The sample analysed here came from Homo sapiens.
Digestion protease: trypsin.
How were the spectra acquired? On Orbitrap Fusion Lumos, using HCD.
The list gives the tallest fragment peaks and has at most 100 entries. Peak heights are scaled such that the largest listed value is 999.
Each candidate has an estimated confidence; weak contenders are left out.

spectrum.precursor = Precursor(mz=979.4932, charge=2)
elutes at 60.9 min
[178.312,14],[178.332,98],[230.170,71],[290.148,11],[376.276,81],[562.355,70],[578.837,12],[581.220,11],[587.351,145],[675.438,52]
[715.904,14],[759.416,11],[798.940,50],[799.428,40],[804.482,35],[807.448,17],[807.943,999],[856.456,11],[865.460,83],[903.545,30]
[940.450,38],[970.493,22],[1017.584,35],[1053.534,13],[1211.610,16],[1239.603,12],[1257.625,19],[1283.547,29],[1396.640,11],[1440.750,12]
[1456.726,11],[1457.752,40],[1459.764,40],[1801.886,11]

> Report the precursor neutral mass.
Computed: 1956.972 Da. Method: (m/z − 1.00728) × 2.

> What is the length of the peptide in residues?
The peptide has 15 residues.

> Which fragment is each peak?
tag ion (230.170), y1 (376.276), y2 (562.355), y7-17^2 (578.837), b6-18 (581.220), y7^2 (587.351), y3 (675.438), y10^2 (715.904), y11^2 (759.416), y12-18^2 (798.940), y12-17^2 (799.428), y4 (804.482), y12^2 (807.943), y13-18^2 (856.456), y13^2 (865.460), y5 (903.545), precursor-18^2 (970.493), y6 (1017.584), b12 (1283.547), b13 (1396.640)

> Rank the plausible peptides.
- [Acetyl]-ADDPSAADRNVEIWK[TMT6plex] 99%

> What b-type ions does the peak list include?
b12 and b13.

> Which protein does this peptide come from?
Eukaryotic peptide chain release factor subunit 1 (ETF1, P62495), residues 2 to 16.

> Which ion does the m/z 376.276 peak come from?
m/z 376.276 is identified as y1, representing the last residue (K), charge 1+.

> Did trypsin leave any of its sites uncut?
Uncut after R9; total 1.